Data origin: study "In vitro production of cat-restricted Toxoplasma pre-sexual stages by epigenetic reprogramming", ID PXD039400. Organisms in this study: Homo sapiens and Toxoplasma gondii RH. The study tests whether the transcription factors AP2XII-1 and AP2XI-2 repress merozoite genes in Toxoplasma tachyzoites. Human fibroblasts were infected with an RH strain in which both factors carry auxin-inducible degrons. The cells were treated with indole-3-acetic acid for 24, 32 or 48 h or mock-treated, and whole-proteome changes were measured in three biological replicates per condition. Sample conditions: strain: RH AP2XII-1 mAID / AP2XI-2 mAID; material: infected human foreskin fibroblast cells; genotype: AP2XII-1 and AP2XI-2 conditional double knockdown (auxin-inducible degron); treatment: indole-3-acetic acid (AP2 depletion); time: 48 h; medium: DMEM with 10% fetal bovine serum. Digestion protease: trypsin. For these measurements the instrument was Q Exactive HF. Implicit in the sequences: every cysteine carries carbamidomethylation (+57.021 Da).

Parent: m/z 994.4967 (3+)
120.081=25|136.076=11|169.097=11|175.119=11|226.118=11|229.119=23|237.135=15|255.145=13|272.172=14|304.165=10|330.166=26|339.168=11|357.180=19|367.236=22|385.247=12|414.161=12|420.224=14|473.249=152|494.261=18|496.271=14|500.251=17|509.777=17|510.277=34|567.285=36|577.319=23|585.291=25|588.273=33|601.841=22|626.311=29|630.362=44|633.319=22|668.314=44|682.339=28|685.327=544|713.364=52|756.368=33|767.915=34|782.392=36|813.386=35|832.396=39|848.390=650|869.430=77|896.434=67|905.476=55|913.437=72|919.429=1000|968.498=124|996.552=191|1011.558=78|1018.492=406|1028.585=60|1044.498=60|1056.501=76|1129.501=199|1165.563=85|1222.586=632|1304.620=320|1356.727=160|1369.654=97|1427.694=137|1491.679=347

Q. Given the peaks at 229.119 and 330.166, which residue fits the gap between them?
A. Difference 101.047, in line with threonine (T) (residue mass 101.048).

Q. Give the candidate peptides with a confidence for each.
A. VETPSATSTGPGLVLDSFGFVAYPDSNPR 0.99

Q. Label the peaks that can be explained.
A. y1+ (175.119), y2+ (272.172), y4+ (473.249), y5+ (588.273), y6+ (685.327), y7+ (848.390), y8+ (919.429), y9+ (1018.492), y10+ (1165.563), y11+ (1222.586), y12+ (1369.654), b2+ (229.119), b3+ (330.166), b6+ (585.291), y2-NH3+ (255.145), internal GFV (304.165), internal TPSA (357.180), internal PGLV (367.236), internal PDSN (414.161), immonium F (120.081), immonium Y (136.076)

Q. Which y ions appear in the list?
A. y1, y2, y4, y5, y6, y7, y8, y9, y10, y11 and y12.

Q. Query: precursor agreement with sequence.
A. Error in ppm: +7.7 (calculated m/z 994.4891).

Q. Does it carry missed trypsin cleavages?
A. None were missed.